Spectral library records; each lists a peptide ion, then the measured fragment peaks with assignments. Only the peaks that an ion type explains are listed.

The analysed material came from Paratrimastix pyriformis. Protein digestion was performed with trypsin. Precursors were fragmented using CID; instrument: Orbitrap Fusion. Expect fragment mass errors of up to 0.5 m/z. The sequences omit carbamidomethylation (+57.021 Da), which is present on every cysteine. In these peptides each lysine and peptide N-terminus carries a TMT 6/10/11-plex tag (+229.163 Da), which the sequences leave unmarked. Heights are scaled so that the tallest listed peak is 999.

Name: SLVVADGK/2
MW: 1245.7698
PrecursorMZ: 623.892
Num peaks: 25
289.3 23 a1
317.3 109 b1
376.3 24 y1
402.4 43 a2
412.3 27 b2-H2O
430.3 201 b2
431.2 19 b2 isotope
433.4 999 y2
434.3 57 y2 isotope
501.3 49 a3
529.3 473 b3
548.3 114 y3
600.4 28 a4
614.9 171 p-H2O++
619.3 36 y4
628.3 59 b4
699.4 93 b5
700.6 10 b5 isotope
718.4 297 y5
719.5 22 y5 isotope
814.5 735 b6
817.5 152 y6
818.6 15 y6 isotope
871.5 17 b7
930.6 88 y7
Probability: 99%

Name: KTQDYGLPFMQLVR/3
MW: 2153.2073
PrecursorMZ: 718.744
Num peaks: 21
294.3 51 b1++
408.8 128 b3++
445.9 111 y7++
466.2 978 b4++
576.3 734 b6++
632.9 960 b7++
646.4 120 y5
669.7 106 y11++
754.9 285 b9++
793.4 106 y6
794.5 41 y6 isotope
884.9 81 b11++
890.7 999 y7
931.6 74 b4
941.0 118 b12++
1003.6 40 y8
1060.6 139 y9
1151.7 40 b6
1223.8 378 y10
1224.8 135 y10 isotope
1264.9 170 b7
Probability: 99%

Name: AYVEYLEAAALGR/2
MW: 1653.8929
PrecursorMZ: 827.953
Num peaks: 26
273.3 144 a1
301.3 327 b1
436.3 189 a2
464.3 651 b2
535.4 133 a3
558.3 744 y6
563.3 463 b3
687.3 248 y7
692.3 999 b4
783.6 111 y8-NH3
800.5 370 y8
818.9 514 p-H2O++
855.4 616 b5
963.6 752 y9
968.6 484 b6
1074.6 99 y10-H2O
1092.6 765 y10
1097.6 686 b7
1098.7 111 b7 isotope
1168.9 207 b8
1191.7 639 y11
1192.6 130 y11 isotope
1239.8 353 b9
1310.8 263 b10
1354.9 791 y12
1480.8 99 b12
Probability: 99%